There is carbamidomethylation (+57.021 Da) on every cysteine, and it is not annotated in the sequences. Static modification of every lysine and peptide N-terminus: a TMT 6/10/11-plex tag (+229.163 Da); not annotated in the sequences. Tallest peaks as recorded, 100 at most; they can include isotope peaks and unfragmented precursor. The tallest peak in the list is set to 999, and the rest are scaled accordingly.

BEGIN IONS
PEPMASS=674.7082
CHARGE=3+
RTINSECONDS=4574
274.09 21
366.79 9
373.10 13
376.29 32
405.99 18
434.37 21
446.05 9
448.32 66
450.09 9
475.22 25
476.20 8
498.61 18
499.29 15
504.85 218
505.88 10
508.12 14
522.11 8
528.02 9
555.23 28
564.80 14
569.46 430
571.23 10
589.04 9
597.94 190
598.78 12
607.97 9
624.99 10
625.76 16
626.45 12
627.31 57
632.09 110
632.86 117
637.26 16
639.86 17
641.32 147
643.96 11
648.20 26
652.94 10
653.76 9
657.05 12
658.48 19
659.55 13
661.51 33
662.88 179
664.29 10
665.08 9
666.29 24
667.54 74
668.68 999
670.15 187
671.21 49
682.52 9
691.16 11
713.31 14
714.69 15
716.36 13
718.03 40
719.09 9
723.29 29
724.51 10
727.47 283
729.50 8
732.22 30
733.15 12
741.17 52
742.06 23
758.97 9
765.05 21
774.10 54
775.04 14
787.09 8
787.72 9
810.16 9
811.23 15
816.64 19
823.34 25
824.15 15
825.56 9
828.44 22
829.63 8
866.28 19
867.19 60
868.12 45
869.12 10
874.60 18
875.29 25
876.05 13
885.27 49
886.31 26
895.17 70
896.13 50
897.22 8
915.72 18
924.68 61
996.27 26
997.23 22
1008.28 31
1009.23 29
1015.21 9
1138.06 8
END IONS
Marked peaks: 274.09 is y2+; 670.15 is y6+; 741.17 is y7+; 828.44 is y8+; 885.27 is y9+; 732.22 is b4+; 895.17 is b5+; 1008.28 is b6+; 504.85 is b6++; 597.94 is b8++; 641.32 is b9++; 727.47 is b11++; 723.29 is y7-H2O+; 632.09 is b9-H2O++; 569.46 is y5+ or b7++; 668.68 is precursor-H2O+++; 671.21 is y6+ iso1; 733.15 is b4+ iso1; 742.06 is y7+ iso1; 829.63 is y8+ iso1; 886.31 is y9+ iso1; 896.13 is b5+ iso1
Best hit: EYPLYIEGSATPVVVR, 99%
Precursor error: -0.4 ppm
From protein: FERM domain-containing protein 4A (Frmd4a, Q8BIE6)
Precursor neutral mass: 2021.103 Da
Order not shown by the fragments: E1-L4, P12-V14, V15-R16

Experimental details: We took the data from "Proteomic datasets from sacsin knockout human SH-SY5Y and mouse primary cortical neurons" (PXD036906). Derived from Mus musculus. The peptides result from digestion with trypsin. Fragmentation technique: CID. Fragment tolerance: 0.5 m/z.